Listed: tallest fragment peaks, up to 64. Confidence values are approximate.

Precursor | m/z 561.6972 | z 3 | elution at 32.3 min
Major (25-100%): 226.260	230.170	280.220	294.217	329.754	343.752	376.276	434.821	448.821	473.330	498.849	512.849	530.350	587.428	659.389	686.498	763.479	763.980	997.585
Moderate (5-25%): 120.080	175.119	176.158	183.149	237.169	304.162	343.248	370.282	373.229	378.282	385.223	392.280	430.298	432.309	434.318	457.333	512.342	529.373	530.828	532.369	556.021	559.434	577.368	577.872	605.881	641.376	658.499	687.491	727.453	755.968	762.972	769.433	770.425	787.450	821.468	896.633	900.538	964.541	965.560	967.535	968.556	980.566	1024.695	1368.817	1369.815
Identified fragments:
y1+ +K(+229.16)	376.276
y2+ +P	473.330
y2++	237.169
y3+ +G	530.350
y4+ +E	659.389
y5+ +Q	787.450
y6+ +L	900.538
y7+ +P	997.585
b1+ +(+229.16)-K(+229.16)	587.428
b1++	294.217
b2+ +V	686.498
b2++	343.752
b3++ +P	392.280
b4+ +L	896.633
b4++	448.821
b5+ +Q	1024.695
b5++	512.849
b6++ +E	577.368
b7++ +G	605.881
y3-H2O+	512.342
y4-H2O+	641.376
y5-H2O+	769.433
y5-NH3+	770.425
y5-H2O++	385.223
y7-NH3+	980.566
a1+	559.434
a2+	658.499
precursor-NH3+++	556.021
intact tag	230.170
b6++ 13C	577.872
Peptide matches:
#1 (+229.16)-K(+229.16)VPLQEGPK(+229.16) (prob. 99%)
Mods: a TMT 6/10/11-plex tag on the N-terminus, a TMT 6/10/11-plex tag on K1 and a TMT 6/10/11-plex tag on K9
Elemental formula: C69[13C]12H138N15[15N]3O19
Calculated mass: 1682.0699 Da
Intensity explained: 59%
Backbone bonds with an ion: 8 of 8
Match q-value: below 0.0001
From protein: Tyrosine-protein phosphatase non-receptor type 12 (PTPN12, Q05209)
Taxon: Homo sapiens
Precursor neutral mass: 1682.070 Da
Stretches of unproven order: none

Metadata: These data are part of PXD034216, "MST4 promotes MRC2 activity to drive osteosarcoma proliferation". The material is from Homo sapiens. Experimental condition: strain: SaOS-2; material: osteosarcoma cells; tmt mix: MST4 overexpression and empty vector control, three replicates each. Protein cleavage by trypsin. Recorded with HCD fragmentation (instrument: Orbitrap Fusion).